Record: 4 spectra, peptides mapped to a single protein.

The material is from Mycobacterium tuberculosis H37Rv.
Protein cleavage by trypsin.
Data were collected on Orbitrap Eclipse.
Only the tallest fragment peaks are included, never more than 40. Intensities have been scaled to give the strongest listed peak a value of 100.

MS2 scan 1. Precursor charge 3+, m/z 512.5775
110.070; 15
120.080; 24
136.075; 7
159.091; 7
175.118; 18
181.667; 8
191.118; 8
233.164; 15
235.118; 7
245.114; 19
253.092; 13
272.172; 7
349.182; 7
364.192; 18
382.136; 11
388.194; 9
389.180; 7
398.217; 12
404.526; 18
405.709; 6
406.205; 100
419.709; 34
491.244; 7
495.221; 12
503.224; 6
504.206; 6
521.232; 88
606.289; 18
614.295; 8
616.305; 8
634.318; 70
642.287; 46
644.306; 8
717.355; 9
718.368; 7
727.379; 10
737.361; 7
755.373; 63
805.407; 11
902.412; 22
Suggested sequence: FIHDELM[Oxidation]LDGSSR
Probability: 99%
Other possibilities: none
Fragment ions:
110.070; 15 = immonium H
120.080; 24 = immonium F
136.075; 7 = ?
159.091; 7 = ?
175.118; 18 = y(1)+
181.667; 8 = ?
191.118; 8 = ?
233.164; 15 = a(2)+
235.118; 7 = ?
245.114; 19 = ?
253.092; 13 = int. HD
272.172; 7 = ?
349.182; 7 = y(3)+
364.192; 18 = ?
382.136; 11 = int. HDE
388.194; 9 = y(4)-H2O+
389.180; 7 = y(4)-NH3+
398.217; 12 = b(3)+
404.526; 18 = ?
405.709; 6 = ?
406.205; 100 = y(4)+
419.709; 34 = ?
491.244; 7 = prec-CH4SO+++
495.221; 12 = int. IHDE
503.224; 6 = y(5)-H2O+
504.206; 6 = y(5)-NH3+
521.232; 88 = y(5)+
606.289; 18 = ?
614.295; 8 = a(5)+
616.305; 8 = y(6)-H2O+
634.318; 70 = y(6)+
642.287; 46 = b(5)+
644.306; 8 = ?
717.355; 9 = y(7)-CH4SO+
718.368; 7 = ?
727.379; 10 = a(6)+
737.361; 7 = b(6)-H2O+
755.373; 63 = b(6)+
805.407; 11 = ?
902.412; 22 = b(7)+

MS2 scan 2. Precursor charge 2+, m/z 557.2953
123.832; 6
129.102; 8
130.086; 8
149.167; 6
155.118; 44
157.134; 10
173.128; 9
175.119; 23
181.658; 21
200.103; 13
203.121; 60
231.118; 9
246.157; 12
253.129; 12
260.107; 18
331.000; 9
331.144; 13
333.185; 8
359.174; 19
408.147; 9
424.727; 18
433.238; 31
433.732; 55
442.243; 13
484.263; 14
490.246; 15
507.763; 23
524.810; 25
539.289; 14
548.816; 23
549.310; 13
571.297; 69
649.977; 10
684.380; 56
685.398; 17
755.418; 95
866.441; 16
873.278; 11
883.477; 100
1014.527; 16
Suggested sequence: VMQALSHTAR
Probability: 99%
Other possibilities: none
Fragment ions:
123.832; 6 = ?
129.102; 8 = ?
130.086; 8 = ?
149.167; 6 = ?
155.118; 44 = ?
157.134; 10 = ?
173.128; 9 = ?
175.119; 23 = y(1)+
181.658; 21 = ?
200.103; 13 = int. QA
203.121; 60 = a(2)+
231.118; 9 = b(2)+
246.157; 12 = y(2)+
253.129; 12 = ?
260.107; 18 = int. MQ
331.000; 9 = ?
331.144; 13 = int. MQA
333.185; 8 = ?
359.174; 19 = b(3)+
408.147; 9 = ?
424.727; 18 = ?
433.238; 31 = y(8)-H2O++
433.732; 55 = y(8)-NH3++
442.243; 13 = y(8)++
484.263; 14 = y(4)+
490.246; 15 = ?
507.763; 23 = y(9)++
524.810; 25 = ?
539.289; 14 = ?
548.816; 23 = ?
549.310; 13 = ?
571.297; 69 = y(5)+
649.977; 10 = ?
684.380; 56 = y(6)+
685.398; 17 = ?
755.418; 95 = y(7)+
866.441; 16 = y(8)-NH3+
873.278; 11 = ?
883.477; 100 = y(8)+
1014.527; 16 = y(9)+

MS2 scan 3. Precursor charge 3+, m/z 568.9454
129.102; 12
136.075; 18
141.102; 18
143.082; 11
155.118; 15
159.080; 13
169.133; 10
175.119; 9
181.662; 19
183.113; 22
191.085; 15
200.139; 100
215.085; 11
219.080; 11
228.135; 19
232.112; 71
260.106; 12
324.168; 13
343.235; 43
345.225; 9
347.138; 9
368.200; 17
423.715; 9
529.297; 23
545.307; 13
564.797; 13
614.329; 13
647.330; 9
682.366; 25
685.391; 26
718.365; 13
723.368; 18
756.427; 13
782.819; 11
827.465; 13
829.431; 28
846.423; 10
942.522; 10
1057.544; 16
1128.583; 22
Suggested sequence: C[Carbamidomethyl]VSMVADLFHAEGLR
Probability: 99%
Other possibilities: none
Fragment ions:
129.102; 12 = ?
136.075; 18 = ?
141.102; 18 = ?
143.082; 11 = ?
155.118; 15 = ?
159.080; 13 = ?
169.133; 10 = ?
175.119; 9 = y(1)+
181.662; 19 = ?
183.113; 22 = ?
191.085; 15 = ?
200.139; 100 = ?
215.085; 11 = ?
219.080; 11 = ?
228.135; 19 = ?
232.112; 71 = a(2)+
260.106; 12 = b(2)+
324.168; 13 = ?
343.235; 43 = ?
345.225; 9 = y(3)+
347.138; 9 = b(3)+
368.200; 17 = ?
423.715; 9 = ?
529.297; 23 = ?
545.307; 13 = y(5)+
564.797; 13 = y(10)++
614.329; 13 = y(11)++
647.330; 9 = ?
682.366; 25 = y(6)+
685.391; 26 = ?
718.365; 13 = ?
723.368; 18 = y(13)++
756.427; 13 = ?
782.819; 11 = ?
827.465; 13 = ?
829.431; 28 = y(7)+
846.423; 10 = ?
942.522; 10 = y(8)+
1057.544; 16 = y(9)+
1128.583; 22 = y(10)+

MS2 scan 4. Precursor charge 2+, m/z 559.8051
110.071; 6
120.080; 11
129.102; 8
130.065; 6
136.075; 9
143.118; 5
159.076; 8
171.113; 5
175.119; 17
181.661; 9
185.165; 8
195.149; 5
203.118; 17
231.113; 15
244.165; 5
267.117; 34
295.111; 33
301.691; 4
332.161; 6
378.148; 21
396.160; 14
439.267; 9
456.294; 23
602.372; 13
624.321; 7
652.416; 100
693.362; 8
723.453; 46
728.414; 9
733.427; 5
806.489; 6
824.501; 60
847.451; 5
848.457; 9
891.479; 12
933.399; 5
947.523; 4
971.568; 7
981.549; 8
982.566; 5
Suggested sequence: M[Oxidation]FTAPVPALR
Probability: 99%
Other possibilities: none
Fragment ions:
110.071; 6 = ?
120.080; 11 = immonium F
129.102; 8 = ?
130.065; 6 = ?
136.075; 9 = ?
143.118; 5 = ?
159.076; 8 = ?
171.113; 5 = ?
175.119; 17 = y(1)+
181.661; 9 = ?
185.165; 8 = ?
195.149; 5 = ?
203.118; 17 = ?
231.113; 15 = b(2)-CH4SO+
244.165; 5 = ?
267.117; 34 = a(2)+
295.111; 33 = b(2)+
301.691; 4 = ?
332.161; 6 = b(3)-CH4SO+
378.148; 21 = b(3)-H2O+
396.160; 14 = b(3)+
439.267; 9 = y(4)-NH3+
456.294; 23 = y(4)+
602.372; 13 = ?
624.321; 7 = ?
652.416; 100 = y(6)+
693.362; 8 = ?
723.453; 46 = y(7)+
728.414; 9 = ?
733.427; 5 = ?
806.489; 6 = y(8)-H2O+
824.501; 60 = y(8)+
847.451; 5 = ?
848.457; 9 = ?
891.479; 12 = ?
933.399; 5 = ?
947.523; 4 = ?
971.568; 7 = y(9)+
981.549; 8 = ?
982.566; 5 = ?

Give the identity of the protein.
Glutamate decarboxylase (gadB, I6YG46).

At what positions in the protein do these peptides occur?
MFTAPVPALR (21-30), FIHDELMLDGSSR (44-56), CVSMVADLFHAEGLR (99-113), VMQALSHTAR (343-352).

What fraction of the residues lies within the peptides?
48/460 residues (10%).